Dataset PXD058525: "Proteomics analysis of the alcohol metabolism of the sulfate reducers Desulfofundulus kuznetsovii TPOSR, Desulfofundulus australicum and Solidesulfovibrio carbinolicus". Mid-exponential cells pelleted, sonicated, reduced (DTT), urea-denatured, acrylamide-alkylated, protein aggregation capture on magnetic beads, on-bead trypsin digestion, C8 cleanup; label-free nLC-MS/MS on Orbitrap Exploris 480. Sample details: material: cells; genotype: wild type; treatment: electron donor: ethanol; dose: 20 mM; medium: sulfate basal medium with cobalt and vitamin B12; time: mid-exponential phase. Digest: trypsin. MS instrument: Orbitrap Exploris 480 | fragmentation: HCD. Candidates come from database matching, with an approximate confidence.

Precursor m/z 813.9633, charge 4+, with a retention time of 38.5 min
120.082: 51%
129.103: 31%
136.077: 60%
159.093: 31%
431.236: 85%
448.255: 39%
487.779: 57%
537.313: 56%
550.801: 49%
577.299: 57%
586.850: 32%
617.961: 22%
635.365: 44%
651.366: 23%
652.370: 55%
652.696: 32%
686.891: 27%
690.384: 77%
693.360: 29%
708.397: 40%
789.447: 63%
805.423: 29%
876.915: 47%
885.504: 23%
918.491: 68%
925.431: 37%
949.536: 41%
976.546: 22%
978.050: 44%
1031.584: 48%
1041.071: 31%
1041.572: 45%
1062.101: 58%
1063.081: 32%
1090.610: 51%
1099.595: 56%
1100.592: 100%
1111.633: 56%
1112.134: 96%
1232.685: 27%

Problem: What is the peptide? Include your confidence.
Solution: VLREHPEIVVEAIRQQGPAVLEVIETTAR
Match probability: 99%

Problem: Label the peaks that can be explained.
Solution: 431.24 b(7)^2; 448.26 y(4); 487.78 b(8)^2; 537.31 b(9)^2; 577.30 y(5); 586.85 b(10)^2; 635.37 b(5); 651.37 b(11)^2; 652.37 b(17)^3; 686.89 b(12)^2; 690.38 y(6); 708.40 b(19)^3; 789.45 y(7); 885.50 b(15)^2; 918.49 y(8); 949.54 b(16)^2; 976.55 y(18)^2; 978.05 b(17)^2; 1031.58 y(9); 1041.07 y(19)^2; 1041.57 y(19)^2 13C; 1062.10 b(19)^2; 1090.61 y(20)^2; 1111.63 b(20)^2; 1112.13 b(20)^2 13C; 1232.69 b(22)^2

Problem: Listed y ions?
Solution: y4, y5, y6, y7, y8, y9, y18, y19 and y20.

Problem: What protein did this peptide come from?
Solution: Disulfide bond formation protein DsbA (C3Y92_11115, A0A4P6HKT8, Solidesulfovibrio carbinolicus), residues 32 to 60.

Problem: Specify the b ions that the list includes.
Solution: b5, b7, b8, b9, b10, b11, b12, b15, b16, b17, b19, b20 and b22.

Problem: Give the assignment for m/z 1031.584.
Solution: At m/z 1031.584: y(9), corresponding to the last 9 residues (LEVIETTAR), charge 1+.